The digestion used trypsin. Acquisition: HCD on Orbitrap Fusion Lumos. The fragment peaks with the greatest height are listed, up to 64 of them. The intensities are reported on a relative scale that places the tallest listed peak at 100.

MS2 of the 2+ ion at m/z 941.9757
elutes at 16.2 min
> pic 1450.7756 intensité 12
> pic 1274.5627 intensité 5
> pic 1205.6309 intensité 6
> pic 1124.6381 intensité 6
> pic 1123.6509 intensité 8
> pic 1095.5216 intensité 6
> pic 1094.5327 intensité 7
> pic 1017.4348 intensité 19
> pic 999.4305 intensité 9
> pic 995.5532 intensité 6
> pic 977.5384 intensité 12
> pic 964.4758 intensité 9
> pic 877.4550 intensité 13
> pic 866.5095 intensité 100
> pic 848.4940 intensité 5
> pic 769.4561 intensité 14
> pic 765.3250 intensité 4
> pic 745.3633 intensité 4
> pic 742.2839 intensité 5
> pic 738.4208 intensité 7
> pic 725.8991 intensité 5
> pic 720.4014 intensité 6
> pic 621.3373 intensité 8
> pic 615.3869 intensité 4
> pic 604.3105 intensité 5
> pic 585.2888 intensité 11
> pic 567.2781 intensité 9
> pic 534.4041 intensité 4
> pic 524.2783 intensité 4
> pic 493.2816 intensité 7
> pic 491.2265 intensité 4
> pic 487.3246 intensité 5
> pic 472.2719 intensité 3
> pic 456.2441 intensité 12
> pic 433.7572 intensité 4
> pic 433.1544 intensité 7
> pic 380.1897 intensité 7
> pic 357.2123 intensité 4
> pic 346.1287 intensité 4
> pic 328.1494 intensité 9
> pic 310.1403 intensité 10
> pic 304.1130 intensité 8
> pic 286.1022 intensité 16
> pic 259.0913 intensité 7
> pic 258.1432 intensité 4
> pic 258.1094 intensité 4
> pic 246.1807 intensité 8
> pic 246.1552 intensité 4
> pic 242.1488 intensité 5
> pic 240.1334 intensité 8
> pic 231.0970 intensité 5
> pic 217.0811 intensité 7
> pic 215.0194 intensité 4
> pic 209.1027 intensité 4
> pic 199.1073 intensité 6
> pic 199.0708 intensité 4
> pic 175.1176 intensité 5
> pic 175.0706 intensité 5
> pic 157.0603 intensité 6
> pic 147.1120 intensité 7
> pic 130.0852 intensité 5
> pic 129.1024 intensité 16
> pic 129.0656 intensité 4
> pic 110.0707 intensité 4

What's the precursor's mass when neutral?
By the relation M = (m/z − 1.00728) × 2, M is 1881.937 Da.

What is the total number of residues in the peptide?
It contains 17 residues.

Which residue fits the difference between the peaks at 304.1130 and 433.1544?
Difference 129.0414, in line with glutamate (E) (residue mass 129.0426).

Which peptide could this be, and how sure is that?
{"SSEEPTEKEPPGQLQVK": "firm"}

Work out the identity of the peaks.
147.1120: y1+
246.1807: y2+
487.3246: y4+
615.3869: y5+
769.4561: y7+
866.5095: y8+
433.7572: y8++
995.5532: y9+
1123.6509: y10+
1450.7756: y13+
725.8991: y13++
175.0706: b2+
304.1130: b3+
433.1544: b4+
1017.4348: b9+
129.1024: y1-H2O+
130.0852: y1-NH3+
357.2123: y3-NH3+
977.5384: y9-H2O+
157.0603: b2-H2O+
286.1022: b3-H2O+
742.2839: b7-H2O+
999.4305: b9-H2O+
199.0708: internal SE-H2O
199.1073: internal PT
217.0811: internal SE
231.0970: internal TE
240.1334: internal EK-H2O
242.1488: internal QL
258.1432: internal EK
259.0913: internal EE
310.1403: internal EPT-H2O
328.1494: internal EPT
380.1897: internal PPGQ
456.2441: internal PTEK
524.2783: internal PGQLQ
585.2888: internal PTEKE
621.3373: internal PPGQLQ

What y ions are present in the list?
y1, y2, y4, y5, y7, y8, y9, y10 and y13.

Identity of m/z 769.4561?
m/z 769.4561 = y7+; the last 7 residues (PGQLQVK), charge 1+.

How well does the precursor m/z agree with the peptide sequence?
The theoretical value, m/z 941.9733, yields a relative error of +2.6 ppm.

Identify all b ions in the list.
b2, b3, b4 and b9.